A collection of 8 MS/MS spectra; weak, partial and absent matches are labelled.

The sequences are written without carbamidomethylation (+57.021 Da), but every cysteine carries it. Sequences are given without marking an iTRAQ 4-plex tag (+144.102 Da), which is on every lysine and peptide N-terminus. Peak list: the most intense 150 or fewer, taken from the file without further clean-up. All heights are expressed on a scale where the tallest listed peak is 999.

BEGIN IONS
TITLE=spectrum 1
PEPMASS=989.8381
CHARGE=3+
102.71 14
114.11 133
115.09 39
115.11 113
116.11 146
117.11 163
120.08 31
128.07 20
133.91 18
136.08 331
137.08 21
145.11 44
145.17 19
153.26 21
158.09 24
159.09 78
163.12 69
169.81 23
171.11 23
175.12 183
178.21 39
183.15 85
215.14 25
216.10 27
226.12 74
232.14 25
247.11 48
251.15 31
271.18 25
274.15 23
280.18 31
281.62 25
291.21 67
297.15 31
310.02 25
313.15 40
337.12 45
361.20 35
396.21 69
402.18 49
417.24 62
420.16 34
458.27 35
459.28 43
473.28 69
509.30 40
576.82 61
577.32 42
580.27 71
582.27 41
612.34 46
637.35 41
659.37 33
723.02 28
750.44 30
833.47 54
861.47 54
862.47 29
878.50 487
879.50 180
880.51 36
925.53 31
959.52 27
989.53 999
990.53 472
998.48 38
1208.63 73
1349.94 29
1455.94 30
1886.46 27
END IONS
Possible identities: no reliable match

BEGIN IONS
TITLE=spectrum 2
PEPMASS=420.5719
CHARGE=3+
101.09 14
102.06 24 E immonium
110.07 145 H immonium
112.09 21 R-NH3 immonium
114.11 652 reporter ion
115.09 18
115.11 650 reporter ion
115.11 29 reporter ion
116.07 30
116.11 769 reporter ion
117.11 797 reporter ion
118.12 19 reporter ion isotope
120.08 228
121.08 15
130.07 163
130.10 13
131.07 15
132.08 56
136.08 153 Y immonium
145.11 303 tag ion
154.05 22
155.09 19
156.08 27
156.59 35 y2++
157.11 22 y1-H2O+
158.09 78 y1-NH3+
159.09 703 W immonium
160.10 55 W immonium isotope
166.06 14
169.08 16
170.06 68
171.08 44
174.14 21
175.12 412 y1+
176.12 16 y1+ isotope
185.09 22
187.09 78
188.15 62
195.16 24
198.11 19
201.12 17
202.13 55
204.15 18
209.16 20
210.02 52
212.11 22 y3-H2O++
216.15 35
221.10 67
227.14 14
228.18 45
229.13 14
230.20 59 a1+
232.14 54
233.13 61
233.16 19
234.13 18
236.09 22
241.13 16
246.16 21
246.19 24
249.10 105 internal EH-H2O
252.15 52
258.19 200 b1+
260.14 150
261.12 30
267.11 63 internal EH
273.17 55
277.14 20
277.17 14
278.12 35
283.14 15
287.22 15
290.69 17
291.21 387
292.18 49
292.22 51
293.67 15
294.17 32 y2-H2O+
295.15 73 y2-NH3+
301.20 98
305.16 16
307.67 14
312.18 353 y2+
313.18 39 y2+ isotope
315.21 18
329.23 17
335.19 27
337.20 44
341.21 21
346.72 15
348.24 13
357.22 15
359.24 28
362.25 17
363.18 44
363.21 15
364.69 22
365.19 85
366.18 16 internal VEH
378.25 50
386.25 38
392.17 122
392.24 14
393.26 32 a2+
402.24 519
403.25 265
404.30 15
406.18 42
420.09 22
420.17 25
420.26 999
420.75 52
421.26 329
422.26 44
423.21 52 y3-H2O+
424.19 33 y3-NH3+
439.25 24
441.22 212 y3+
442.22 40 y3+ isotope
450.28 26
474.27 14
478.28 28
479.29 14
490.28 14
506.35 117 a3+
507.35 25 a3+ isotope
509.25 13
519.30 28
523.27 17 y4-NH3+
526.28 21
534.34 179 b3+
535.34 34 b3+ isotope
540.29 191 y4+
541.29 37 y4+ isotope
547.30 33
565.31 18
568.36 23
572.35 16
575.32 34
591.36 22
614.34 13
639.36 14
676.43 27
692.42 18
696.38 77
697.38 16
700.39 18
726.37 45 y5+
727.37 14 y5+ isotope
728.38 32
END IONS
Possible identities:
1. LYLWVEHR (confidence 90%)
PTMs: only the fixed ones
Chemical formula: C58[13C]3H90N15[15N]O13
Theoretical neutral mass: 1258.6944 Da
Precursor error: -0.4 ppm
Bonds covered: 6 of 7
Residues the ladder does not order: Y2-L3

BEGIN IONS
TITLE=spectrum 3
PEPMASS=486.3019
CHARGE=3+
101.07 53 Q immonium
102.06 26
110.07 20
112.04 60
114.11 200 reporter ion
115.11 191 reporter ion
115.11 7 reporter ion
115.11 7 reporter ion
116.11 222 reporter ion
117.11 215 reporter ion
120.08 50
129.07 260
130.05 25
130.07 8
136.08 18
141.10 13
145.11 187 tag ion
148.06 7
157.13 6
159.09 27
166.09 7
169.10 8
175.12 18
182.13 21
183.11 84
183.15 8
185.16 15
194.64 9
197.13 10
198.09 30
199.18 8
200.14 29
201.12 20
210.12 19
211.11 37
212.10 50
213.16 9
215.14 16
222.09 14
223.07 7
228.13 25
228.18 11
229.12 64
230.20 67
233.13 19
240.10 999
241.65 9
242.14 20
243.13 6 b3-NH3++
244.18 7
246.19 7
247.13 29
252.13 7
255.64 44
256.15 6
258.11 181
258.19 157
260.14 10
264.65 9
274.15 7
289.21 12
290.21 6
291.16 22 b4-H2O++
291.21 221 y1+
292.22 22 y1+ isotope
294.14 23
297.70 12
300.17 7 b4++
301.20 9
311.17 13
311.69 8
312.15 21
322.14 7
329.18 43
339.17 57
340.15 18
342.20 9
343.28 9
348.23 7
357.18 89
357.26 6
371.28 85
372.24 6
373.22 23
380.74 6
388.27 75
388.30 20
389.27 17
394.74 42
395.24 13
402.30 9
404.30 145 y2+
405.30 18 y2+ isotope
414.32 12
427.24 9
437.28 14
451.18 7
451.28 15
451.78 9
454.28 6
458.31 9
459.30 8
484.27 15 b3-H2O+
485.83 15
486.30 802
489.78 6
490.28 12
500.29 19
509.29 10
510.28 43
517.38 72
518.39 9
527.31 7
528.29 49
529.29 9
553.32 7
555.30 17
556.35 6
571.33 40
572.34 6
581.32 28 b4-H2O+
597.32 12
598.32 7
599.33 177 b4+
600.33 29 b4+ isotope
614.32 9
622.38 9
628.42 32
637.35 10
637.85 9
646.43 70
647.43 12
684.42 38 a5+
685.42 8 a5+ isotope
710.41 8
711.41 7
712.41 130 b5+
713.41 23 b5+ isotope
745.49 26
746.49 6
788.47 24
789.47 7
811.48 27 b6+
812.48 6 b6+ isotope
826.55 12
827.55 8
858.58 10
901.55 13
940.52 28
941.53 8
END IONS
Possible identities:
1. RNSPLVNQLK (confidence 40%)

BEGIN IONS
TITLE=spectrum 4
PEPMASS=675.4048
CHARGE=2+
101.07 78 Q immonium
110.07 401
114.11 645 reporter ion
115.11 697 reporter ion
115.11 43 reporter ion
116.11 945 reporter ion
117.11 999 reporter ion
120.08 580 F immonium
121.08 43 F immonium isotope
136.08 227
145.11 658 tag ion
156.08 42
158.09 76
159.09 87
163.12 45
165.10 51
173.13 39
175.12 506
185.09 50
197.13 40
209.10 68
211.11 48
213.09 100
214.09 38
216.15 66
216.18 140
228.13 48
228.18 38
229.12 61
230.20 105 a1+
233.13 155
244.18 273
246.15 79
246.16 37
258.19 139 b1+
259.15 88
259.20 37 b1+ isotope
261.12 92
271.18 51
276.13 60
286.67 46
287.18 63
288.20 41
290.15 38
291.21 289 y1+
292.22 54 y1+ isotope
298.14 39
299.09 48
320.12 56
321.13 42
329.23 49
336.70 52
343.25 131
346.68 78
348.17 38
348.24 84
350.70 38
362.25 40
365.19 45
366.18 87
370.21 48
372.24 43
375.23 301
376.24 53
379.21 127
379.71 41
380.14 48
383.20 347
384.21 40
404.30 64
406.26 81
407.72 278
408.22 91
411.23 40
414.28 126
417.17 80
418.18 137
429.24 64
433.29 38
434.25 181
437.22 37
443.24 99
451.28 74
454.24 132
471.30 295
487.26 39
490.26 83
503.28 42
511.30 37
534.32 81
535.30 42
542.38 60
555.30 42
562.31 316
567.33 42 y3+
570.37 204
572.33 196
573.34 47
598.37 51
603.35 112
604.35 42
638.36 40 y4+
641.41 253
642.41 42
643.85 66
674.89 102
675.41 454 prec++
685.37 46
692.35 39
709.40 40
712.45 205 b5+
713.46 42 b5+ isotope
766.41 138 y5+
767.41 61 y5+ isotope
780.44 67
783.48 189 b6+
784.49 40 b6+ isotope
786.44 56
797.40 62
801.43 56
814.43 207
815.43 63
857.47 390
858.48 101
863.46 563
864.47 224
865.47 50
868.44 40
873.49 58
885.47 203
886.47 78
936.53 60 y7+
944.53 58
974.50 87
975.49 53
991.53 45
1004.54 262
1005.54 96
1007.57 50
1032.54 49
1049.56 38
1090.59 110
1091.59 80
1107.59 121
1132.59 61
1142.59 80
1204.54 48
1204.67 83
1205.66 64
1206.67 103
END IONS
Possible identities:
1. LRGLQAEFK (confidence 25%)
2. VVFRPVCGK (confidence 10%)
More than one peptide fits the precursor and some of the fragments.

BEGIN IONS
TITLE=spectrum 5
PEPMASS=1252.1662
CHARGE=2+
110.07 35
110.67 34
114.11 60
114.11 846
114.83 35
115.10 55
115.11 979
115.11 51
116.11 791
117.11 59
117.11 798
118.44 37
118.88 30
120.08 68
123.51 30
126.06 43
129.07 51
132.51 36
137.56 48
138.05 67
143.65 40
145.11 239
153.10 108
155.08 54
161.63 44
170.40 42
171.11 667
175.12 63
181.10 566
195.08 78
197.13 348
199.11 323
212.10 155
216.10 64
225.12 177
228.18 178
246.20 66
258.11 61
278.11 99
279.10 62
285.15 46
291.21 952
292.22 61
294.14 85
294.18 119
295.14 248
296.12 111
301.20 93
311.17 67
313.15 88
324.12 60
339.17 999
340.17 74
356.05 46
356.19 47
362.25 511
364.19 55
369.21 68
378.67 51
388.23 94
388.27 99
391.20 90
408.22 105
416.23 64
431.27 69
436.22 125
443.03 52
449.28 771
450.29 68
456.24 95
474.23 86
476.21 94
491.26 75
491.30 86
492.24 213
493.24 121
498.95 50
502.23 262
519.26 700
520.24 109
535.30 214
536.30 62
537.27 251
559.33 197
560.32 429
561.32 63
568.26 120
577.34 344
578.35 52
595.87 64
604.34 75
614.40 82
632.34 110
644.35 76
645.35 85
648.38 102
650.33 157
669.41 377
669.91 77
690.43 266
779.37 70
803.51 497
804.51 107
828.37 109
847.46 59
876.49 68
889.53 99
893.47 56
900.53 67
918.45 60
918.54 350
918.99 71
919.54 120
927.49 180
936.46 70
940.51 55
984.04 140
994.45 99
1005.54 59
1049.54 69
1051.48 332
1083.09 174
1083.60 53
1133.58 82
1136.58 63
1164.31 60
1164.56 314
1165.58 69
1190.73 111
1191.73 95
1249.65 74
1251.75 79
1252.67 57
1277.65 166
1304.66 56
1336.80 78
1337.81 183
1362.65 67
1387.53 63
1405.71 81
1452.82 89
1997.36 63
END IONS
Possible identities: none found

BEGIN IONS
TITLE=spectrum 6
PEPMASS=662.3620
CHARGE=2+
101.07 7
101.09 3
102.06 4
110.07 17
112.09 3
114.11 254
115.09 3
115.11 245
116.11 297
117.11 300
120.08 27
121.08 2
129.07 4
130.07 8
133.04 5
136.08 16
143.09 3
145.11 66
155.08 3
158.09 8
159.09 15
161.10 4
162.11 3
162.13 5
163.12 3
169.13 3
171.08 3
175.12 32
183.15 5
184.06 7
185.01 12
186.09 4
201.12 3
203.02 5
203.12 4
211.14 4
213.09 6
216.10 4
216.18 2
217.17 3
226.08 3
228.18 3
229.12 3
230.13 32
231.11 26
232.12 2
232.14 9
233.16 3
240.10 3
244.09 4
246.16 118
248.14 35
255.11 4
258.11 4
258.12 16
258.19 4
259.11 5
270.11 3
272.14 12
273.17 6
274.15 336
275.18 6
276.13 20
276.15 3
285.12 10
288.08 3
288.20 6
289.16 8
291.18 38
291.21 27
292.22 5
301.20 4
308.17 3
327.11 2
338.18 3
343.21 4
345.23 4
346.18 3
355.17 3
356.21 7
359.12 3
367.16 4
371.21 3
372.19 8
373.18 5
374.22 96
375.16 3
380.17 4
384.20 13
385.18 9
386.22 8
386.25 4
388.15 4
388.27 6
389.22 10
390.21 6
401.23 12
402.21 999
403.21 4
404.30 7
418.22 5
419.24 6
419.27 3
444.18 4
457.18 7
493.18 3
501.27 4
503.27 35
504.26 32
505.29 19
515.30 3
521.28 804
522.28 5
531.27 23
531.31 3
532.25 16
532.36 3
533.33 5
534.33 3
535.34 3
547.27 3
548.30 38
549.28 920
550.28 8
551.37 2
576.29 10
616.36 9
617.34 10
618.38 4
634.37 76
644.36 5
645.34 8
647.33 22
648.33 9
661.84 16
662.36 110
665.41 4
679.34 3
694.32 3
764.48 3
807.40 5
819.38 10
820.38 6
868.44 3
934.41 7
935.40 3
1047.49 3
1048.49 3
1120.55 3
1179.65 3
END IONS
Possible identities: unassigned

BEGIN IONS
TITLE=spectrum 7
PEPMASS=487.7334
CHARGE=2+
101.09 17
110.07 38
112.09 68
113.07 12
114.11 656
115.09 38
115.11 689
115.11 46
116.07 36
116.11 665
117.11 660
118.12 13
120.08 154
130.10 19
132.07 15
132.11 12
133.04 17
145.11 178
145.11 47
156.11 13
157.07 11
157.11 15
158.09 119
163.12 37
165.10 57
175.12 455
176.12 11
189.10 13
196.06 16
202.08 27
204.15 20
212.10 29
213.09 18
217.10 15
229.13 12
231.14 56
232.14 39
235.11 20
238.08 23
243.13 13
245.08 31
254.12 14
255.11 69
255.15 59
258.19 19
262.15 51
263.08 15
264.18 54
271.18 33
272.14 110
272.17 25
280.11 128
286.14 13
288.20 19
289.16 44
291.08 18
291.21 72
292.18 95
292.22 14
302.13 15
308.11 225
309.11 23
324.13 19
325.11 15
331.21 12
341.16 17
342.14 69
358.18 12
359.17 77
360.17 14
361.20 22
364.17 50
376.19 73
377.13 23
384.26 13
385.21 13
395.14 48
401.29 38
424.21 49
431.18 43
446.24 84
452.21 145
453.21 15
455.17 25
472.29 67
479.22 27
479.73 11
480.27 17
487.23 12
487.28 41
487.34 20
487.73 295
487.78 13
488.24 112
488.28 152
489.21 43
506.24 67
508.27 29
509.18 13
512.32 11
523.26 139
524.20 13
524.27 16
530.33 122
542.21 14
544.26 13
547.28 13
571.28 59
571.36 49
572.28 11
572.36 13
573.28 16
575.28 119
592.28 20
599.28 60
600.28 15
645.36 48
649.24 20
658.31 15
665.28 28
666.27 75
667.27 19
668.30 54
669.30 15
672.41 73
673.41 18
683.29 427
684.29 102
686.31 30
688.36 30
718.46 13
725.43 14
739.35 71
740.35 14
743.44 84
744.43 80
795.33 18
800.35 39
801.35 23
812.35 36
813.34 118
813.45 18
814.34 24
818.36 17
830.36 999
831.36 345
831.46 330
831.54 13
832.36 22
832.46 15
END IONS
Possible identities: unknown

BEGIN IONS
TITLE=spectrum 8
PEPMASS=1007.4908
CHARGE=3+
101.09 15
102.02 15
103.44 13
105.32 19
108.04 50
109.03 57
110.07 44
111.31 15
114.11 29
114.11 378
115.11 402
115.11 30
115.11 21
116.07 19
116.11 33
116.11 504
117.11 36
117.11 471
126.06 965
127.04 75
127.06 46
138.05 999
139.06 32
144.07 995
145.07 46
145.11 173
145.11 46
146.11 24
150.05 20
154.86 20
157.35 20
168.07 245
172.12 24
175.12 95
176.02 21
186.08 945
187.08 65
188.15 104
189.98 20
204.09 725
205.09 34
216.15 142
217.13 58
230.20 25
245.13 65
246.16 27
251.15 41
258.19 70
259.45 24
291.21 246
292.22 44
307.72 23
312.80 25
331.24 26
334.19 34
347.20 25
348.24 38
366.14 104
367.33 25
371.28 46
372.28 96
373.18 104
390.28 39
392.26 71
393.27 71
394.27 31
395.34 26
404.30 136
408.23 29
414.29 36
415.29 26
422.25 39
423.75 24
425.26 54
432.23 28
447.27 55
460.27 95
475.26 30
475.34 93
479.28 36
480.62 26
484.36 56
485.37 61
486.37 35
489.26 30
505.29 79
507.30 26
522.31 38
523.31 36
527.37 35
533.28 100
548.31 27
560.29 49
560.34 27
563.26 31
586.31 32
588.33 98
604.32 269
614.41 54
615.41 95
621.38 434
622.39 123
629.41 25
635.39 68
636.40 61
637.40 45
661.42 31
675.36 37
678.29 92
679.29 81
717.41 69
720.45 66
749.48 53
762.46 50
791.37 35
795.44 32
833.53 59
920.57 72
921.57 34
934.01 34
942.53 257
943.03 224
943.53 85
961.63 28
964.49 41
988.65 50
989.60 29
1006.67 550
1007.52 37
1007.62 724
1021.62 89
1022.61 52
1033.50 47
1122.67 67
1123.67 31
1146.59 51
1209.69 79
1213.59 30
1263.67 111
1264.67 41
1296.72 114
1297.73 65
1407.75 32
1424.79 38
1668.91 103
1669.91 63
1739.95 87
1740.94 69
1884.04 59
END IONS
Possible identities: unassigned

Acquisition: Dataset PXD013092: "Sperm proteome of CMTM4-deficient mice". Taxonomy: Mus musculus. enzyme=trypsin. Acquisition instrument: Q Exactive.